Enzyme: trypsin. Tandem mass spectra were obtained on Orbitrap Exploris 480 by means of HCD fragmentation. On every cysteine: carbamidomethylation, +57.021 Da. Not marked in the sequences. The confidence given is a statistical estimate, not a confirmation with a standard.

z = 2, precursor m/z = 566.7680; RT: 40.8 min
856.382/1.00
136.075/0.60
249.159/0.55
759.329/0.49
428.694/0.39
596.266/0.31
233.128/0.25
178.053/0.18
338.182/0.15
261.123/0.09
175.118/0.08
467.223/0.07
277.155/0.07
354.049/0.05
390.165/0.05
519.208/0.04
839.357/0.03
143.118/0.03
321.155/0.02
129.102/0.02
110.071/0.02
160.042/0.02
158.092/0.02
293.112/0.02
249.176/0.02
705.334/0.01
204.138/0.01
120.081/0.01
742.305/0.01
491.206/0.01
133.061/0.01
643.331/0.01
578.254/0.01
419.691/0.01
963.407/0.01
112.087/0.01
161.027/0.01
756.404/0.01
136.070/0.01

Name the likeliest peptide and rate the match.
YIPYEEYR
Estimated probability: 0.99
Lower-ranked matches: none

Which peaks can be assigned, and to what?
y1 175.118, y2 338.182, y3 467.223, y4 596.266, y5 759.329, y6 856.382, y6++ 428.694, b2 277.155, y1-NH3 158.092, y2-NH3 321.155, y4-H2O 578.254, y5-NH3 742.305, y6-NH3 839.357, y6-H2O++ 419.691, a2 249.159, internal PY-CO 233.128, internal PY 261.123, internal YE 293.112, internal PYE 390.165, internal PYEE 519.208, imm. R-NH3 112.087, imm. Y 136.075